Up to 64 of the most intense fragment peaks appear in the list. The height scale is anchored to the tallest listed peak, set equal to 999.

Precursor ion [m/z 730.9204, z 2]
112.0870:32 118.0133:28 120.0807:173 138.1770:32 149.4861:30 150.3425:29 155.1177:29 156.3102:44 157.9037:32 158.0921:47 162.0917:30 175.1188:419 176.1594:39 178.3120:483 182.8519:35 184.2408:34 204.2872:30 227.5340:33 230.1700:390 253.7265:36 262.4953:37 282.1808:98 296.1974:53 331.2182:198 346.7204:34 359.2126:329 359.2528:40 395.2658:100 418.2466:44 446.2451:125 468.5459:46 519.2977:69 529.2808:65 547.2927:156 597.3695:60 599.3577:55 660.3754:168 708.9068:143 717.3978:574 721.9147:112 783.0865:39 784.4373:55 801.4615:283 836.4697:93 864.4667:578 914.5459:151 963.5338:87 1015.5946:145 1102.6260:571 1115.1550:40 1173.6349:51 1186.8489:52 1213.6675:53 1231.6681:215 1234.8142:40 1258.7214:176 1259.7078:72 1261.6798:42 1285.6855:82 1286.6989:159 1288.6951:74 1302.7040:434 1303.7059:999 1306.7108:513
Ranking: {"[TMT6plex]-ESTLGFVD[Dehydrated]LLR": "85%", "none of these": "15%"}
Modifications: a TMT 6/10/11-plex tag on the N-terminus and dehydration on D8 | Matched intensity: 52% | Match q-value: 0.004 | From protein: Ribulose bisphosphate carboxylase large chain (rbcL, O03042) | Location: 340-350 | Organism: Arabidopsis thaliana | Observed mass: 1459.826 Da | Residues whose order the peaks leave open: D8-L9
Matched peaks:
immonium R-17: 112.0870
immonium F: 120.0807
y1-17: 158.0921
y1: 175.1188
tag ion: 230.1700
a1: 331.2182
b1: 359.2126
a2: 418.2466
b2: 446.2451
a3: 519.2977
b3-18: 529.2808
b3: 547.2927
y5: 597.3695
b4: 660.3754
b5: 717.3978
parent-18(2+): 721.9147
y7-17: 784.4373
y7: 801.4615
a6: 836.4697
b6: 864.4667
y8: 914.5459
b7: 963.5338
y9: 1015.5946
y10: 1102.6260
b9: 1173.6349

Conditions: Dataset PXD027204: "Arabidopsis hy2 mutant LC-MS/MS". Species: Arabidopsis thaliana. Sample conditions: strain: Col-4; material: seedlings; genotype: wild type; medium: half-strength Murashige and Skoog, 1% sucrose, agar; fraction: 5. The sample was digested using trypsin. Instrument = Orbitrap Fusion Lumos; fragmentation = HCD.